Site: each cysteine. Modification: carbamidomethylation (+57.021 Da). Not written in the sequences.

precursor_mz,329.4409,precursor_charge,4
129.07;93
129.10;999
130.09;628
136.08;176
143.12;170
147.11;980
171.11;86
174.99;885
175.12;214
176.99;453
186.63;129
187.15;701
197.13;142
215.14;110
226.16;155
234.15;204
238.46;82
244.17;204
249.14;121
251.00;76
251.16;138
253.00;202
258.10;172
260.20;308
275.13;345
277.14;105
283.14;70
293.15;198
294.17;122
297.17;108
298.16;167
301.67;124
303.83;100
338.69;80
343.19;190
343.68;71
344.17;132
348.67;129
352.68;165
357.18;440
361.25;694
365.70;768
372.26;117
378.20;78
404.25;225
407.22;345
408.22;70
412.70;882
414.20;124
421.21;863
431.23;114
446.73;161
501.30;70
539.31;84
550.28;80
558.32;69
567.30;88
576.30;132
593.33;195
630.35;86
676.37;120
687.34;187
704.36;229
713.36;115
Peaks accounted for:
  129.10 y1-H2O+
  147.11 y1+
  412.70 b7-NH3++
  421.21 b7++
  361.25 y3+
  130.09 y1-NH3+
  357.18 b6++
  275.13 b2+
  260.20 y2+
  293.15 b5++
  576.30 b10-NH3++
  348.67 b6-NH3++
  414.20 b3-NH3+
  713.36 b6+
  431.23 b3+
  567.30 b5-H2O+
  238.46 b6+++
  283.14 int(PGQ)
Ranked matches:
  HHRPGQQITLK [very strong]
PTMs: none | Monoisotopic mass: 1313.7317 Da | Bond coverage: 8 of 10 | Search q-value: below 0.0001 | Source protein: Complement C3 (C3, Q2UVX4) | Residues: 572-582 | Order not shown by the fragments: P4-G5

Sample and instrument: Sample: Homo sapiens. Sample details: material: conditioned medium; extract: GFP-trap immunoprecipitation after DTBP cross-linking. For digestion, trypsin was used. Fragmentation: HCD; instrument: Q Exactive HF.